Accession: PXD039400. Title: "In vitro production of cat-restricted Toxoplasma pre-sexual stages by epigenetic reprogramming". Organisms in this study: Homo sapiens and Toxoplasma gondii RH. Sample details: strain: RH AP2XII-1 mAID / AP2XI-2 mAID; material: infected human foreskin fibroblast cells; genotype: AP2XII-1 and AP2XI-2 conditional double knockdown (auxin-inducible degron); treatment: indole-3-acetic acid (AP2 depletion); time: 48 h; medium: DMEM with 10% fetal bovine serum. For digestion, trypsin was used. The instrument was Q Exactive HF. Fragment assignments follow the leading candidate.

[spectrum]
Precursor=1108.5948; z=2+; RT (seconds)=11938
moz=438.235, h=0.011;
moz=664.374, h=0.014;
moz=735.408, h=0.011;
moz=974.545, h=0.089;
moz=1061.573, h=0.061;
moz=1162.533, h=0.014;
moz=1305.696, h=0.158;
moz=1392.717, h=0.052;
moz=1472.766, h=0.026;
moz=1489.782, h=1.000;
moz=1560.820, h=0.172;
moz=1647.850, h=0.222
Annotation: 438.235: b5-H2O | 664.374: y6 | 735.408: y7 | 974.545: y10 | 1061.573: y11 | 1305.696: y13 | 1392.717: y14 | 1472.766: y15-NH3 | 1489.782: y15 | 1560.820: y16 | 1647.850: y17
Shortlist:
* LASPSLSAPSPFSPAAAAVGYVR (probable)
Mods: none; Theoretical neutral mass: 2215.1637 Da; Mass error: +5.1 ppm; Share of listed intensity explained: 99%; Cleavages seen: 9 of 22; Neutral mass: 2215.175 Da